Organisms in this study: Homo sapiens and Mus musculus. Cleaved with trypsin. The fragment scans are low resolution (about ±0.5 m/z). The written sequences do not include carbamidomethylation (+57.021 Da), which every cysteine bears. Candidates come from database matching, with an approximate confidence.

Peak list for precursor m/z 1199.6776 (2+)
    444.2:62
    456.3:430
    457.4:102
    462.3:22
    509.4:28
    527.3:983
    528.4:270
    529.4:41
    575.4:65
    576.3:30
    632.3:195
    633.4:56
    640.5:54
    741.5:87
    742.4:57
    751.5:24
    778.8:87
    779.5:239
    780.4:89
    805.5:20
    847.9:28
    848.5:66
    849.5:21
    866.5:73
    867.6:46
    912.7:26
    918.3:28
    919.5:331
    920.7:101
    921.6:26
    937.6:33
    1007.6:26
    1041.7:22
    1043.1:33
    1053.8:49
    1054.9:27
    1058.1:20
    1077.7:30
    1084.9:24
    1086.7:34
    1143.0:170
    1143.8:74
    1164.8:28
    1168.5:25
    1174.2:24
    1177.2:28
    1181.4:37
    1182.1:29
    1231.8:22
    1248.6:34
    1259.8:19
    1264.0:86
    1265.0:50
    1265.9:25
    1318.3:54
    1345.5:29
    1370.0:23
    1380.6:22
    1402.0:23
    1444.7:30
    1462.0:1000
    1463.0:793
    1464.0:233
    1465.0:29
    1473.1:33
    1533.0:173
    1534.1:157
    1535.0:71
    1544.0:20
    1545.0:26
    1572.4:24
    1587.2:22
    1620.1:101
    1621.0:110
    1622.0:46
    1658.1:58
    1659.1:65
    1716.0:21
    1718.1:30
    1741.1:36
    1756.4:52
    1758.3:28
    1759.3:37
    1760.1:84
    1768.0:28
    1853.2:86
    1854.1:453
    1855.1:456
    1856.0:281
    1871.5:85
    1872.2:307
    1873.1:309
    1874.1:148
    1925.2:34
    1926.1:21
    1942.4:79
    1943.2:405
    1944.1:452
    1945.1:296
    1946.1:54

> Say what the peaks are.
| m/z | ion |
|---|---|
| 456.3 | y4 |
| 527.3 | y5 +A |
| 640.5 | y6 +L |
| 741.5 | y7 +T |
| 1053.8 | y10 +QAL |
| 1264.0 | y12 +PI |
| 1462.0 | y14 +PT |
| 1533.0 | y15 +A |
| 1620.1 | y16 +S |
| 912.7 | y18 2+ +GF |
| 1143.0 | y22 2+ |
| 462.3 | b4 |
| 575.4 | b5 +L |
| 632.3 | b6 +G |
| 779.5 | b7 +F |
| 866.5 | b8 +S |
| 937.6 | b9 +A |
| 1545.0 | b15 |
| 1658.1 | b16 +L |
| 1872.2 | b18 +TL |
| 1943.2 | b19 +A |
| 509.4 | y5-H2O |
| 444.2 | b4-H2O |
| 848.5 | b8-H2O |
| 919.5 | b9-H2O |
| 1741.1 | b17-H2O |
| 1854.1 | b18-H2O |
| 1925.2 | b19-H2O |
| 751.5 | a7 |
| 457.4 | y4 iso1 |
| 528.4 | y5 iso1 |
| 576.3 | b5 iso1 |
| 633.4 | b6 iso1 |
| 780.4 | b7 iso1 |
| 867.6 | b8 iso1 |
| 920.7 | b9-H2O iso1 |
| 1054.9 | y10 iso1 |
| 1265.0 | y12 iso1 |
| 1463.0 | y14 iso1 |
| 1534.1 | y15 iso1 |
| 1621.0 | y16 iso1 |
| 1659.1 | b16 iso1 |
| 1855.1 | b18-H2O iso1 |
| 1873.1 | b18 iso1 |
| 1944.1 | b19 iso1 |

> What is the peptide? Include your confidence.
[Carbamyl]-ALSFLGFSAPTPIQALTLAPAIR (prob. 90%)

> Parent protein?
ATP-dependent RNA helicase DDX24 (DDX24, Q9GZR7, Homo sapiens), residues 206 to 228; number of other genes with the same peptide: 1.

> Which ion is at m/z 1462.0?
The annotation at m/z 1462.0 is y14, which stands for the last 14 residues (PTPIQALTLAPAIR), charge 1+.

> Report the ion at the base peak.
The m/z 1462.0 peak is y14, meaning the last 14 residues (PTPIQALTLAPAIR), charge 1+.